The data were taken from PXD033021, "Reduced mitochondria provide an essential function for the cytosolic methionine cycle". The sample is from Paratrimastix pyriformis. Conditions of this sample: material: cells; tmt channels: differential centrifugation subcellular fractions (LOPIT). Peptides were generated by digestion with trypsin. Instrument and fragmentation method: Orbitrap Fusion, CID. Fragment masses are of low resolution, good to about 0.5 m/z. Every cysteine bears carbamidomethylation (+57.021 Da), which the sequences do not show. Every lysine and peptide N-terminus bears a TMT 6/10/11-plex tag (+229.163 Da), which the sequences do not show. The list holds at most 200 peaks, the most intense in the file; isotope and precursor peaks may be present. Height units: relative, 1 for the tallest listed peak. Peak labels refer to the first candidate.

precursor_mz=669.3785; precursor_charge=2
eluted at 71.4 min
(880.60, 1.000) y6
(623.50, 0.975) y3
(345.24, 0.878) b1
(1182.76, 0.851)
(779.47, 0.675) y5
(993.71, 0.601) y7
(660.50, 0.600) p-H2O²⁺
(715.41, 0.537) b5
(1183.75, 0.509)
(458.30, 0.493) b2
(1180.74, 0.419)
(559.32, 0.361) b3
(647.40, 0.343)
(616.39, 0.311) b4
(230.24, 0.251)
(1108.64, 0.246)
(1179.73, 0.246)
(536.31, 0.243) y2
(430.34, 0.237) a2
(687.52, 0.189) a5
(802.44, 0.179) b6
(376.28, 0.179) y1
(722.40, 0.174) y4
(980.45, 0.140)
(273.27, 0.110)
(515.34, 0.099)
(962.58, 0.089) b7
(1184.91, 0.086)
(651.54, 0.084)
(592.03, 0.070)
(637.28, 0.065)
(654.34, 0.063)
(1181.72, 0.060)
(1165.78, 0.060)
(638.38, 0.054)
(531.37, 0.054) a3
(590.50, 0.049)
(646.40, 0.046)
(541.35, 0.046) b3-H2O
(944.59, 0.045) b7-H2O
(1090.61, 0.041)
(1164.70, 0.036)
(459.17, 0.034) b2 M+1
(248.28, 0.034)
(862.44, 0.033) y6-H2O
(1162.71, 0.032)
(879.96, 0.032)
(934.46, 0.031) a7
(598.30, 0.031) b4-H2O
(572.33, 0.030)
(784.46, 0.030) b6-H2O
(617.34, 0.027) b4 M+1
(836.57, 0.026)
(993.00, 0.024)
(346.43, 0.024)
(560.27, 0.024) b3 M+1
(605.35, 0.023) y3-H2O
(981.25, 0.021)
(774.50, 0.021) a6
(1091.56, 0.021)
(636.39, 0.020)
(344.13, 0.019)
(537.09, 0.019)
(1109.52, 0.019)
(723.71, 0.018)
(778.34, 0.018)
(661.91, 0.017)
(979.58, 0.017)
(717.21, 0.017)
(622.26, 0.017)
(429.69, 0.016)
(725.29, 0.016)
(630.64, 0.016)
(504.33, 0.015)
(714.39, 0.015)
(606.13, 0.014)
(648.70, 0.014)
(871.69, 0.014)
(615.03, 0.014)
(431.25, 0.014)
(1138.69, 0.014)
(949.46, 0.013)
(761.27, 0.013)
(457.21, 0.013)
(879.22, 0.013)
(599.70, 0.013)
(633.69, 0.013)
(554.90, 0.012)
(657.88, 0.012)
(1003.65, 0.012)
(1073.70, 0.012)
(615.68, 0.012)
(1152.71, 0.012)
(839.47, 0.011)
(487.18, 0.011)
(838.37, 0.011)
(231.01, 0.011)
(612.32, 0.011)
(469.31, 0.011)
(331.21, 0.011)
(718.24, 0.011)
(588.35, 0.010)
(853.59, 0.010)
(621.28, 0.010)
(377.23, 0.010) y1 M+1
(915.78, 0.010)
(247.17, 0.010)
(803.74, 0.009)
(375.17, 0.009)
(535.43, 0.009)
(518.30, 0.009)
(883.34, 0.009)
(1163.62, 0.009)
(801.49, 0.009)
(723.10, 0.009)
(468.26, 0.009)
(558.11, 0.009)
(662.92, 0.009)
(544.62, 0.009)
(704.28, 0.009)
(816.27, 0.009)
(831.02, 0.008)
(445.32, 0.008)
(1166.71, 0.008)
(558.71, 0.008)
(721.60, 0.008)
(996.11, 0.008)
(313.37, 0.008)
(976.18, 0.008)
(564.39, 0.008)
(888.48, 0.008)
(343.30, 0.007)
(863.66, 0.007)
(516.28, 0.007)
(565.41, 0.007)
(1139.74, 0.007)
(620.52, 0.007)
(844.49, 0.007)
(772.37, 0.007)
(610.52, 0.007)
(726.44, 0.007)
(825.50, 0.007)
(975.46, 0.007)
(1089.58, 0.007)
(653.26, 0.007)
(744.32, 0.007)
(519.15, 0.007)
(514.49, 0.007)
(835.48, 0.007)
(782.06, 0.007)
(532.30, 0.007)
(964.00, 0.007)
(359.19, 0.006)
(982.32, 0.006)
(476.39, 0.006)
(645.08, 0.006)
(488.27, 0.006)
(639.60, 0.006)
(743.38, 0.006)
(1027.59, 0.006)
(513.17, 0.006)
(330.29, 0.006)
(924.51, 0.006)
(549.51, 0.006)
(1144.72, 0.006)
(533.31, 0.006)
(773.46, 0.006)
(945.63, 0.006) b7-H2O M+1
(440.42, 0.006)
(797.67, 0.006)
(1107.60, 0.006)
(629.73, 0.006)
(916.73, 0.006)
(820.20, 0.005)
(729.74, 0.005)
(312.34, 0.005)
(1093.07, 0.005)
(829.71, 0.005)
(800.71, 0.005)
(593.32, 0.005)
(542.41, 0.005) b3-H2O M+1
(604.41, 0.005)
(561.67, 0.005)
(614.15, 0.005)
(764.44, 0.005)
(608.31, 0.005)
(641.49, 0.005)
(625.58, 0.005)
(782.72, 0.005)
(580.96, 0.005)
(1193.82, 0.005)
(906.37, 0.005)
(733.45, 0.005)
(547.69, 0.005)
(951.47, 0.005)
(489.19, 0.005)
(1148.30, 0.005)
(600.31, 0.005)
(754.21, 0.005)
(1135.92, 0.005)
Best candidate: DITGVSCK - confident
Formula: C51[13C]8H102N12[15N]2O18S; Error: -0.1 ppm; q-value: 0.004; Source protein: ornithine carbamoyltransferase (PAPYR_676, M4QW99); Organism: Paratrimastix pyriformis